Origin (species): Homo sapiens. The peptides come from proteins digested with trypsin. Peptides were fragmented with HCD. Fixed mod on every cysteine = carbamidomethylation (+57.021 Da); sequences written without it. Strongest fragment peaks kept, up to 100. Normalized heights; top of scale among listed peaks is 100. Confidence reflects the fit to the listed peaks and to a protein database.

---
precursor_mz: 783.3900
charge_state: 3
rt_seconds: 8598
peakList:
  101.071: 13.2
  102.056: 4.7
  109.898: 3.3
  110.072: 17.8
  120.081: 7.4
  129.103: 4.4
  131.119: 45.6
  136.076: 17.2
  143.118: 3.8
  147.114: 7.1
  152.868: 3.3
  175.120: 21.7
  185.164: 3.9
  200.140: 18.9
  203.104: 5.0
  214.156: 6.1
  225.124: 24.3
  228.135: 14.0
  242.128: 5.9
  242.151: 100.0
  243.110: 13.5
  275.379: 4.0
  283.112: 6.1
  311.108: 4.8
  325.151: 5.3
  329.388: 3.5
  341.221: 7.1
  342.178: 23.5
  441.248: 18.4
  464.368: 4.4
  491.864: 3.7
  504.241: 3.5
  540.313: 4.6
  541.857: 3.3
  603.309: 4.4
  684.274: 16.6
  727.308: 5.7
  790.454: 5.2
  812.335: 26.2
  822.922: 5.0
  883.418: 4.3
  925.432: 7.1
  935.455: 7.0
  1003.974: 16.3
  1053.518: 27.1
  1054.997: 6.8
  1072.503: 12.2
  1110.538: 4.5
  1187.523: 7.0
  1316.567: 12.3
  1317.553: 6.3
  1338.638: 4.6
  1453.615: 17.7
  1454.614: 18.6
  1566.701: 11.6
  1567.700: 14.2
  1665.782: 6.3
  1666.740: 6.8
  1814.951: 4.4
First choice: LQVNQVVIHEDFIQSCFDR isolated at M+1 (0.90)
Molecular formula: C103H159N29O32S | Calculated monoisotopic mass: 2346.1427 Da | Protein: Ubiquitin carboxyl-terminal hydrolase 9X (USP9X, Q93008) | Protein positions: 804-822 | Taxon: Homo sapiens | Neutral mass: 2347.148 Da (M+1 peak)
Fragment annotation: b2 = 242.15, y17++ = 1053.52, y6 = 812.34, b2-NH3 = 225.12, QVN internal = 342.18, y1 = 175.12, QV-CO internal = 200.14, y11 isotope = 1454.61, VNQV internal = 441.25, H immonium = 110.07, y11 = 1453.62, y5 = 684.27, y16++ = 1003.97, y12 isotope = 1567.70, QV internal = 228.14, NQ internal = 243.11, Q immonium = 101.07, y10 = 1316.57, y8 = 1072.50, y12 = 1566.70, F immonium = 120.08, y7 = 925.43, b3 = 341.22, y9 = 1187.52, y13 = 1665.78, a2 = 214.16, y11++ = 727.31, E immonium = 102.06